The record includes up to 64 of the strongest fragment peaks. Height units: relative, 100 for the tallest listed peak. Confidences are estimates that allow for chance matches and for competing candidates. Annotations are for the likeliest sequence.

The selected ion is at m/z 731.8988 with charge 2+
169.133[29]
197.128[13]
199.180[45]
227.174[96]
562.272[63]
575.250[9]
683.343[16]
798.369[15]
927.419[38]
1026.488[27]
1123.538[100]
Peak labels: 169.133 [int PV-CO]; 197.128 [int PV]; 199.180 [a2]; 227.174 [b2]; 562.272 [y10++]; 683.343 [y6]; 798.369 [y7]; 927.419 [y8]; 1026.488 [y9]; 1123.538 [y10]
ID: LLIPVEDNFGAFK [99%]
Molecular formula: C70H107N15O19
Theoretical neutral mass: 1461.7868 Da
Intensity explained: 98%
Bonds covered: 6 of 12
Taxon: Caenorhabditis elegans
Measured neutral mass: 1461.783 Da

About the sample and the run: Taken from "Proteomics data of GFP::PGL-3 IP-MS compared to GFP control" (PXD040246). The material is from Caenorhabditis elegans. The sample: material: embryos; treatment: heat stress (26 °C); extract: GFP-Trap immunoprecipitation. Digestion: trypsin. Recorded with HCD fragmentation (instrument: Orbitrap Exploris 480).